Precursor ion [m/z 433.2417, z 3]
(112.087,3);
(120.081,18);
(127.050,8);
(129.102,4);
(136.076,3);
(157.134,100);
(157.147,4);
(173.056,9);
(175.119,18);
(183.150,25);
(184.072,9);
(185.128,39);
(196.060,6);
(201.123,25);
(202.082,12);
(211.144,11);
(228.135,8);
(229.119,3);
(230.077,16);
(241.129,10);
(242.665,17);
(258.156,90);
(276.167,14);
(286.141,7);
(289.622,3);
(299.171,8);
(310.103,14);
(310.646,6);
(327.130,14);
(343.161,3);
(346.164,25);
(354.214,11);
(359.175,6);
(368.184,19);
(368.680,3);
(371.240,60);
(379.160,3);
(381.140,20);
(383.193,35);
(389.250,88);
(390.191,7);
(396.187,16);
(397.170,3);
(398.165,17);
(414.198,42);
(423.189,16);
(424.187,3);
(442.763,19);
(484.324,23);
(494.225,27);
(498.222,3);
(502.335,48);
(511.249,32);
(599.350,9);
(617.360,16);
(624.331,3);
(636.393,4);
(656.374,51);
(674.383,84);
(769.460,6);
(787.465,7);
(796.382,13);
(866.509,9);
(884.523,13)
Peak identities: 157.134 a2, 258.156 y2-H2O, 389.250 y3, 674.383 y6, 371.240 y3-H2O, 656.374 y6-H2O, 502.335 y4, 414.198 b4, 185.128 b2, 383.193 int DPLG, 511.249 b5, 494.225 b5-NH3, 201.123 int DL-CO, 183.150 int PL-CO, 484.324 y4-H2O, 442.763 y8²⁺, 175.119 y1, 242.665 y4-H2O²⁺, 617.360 y5, 396.187 b4-H2O, 230.077 int ND, 276.167 y2, 327.130 int NDP, 884.523 y8, 796.382 b8, 202.082 int ND-CO, 211.144 int PL, 866.509 y8-H2O, 599.350 y5-H2O, 173.056 int GD, 228.135 int IN, 299.171 b3, 787.465 y7, 286.141 int LGD, 769.460 y7-H2O, 229.119 int DL, 112.087 Imm-R-NH3, 397.170 b4-NH3, 624.331 b6, 343.161 int IND
Putative IDs:
1. AINDPLGDLLTR [99%]
Mods: none; Theoretical neutral mass: 1296.7038 Da; Precursor mass error: -0.4 ppm; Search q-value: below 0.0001; Measured neutral mass: 1296.703 Da

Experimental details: Sampled organism(s): Methylocystis hydrogenophila. Recorded for this sample: strain: SC2; material: cells. Proteins were cut into peptides with trypsin. The spectra were recorded on Q Exactive.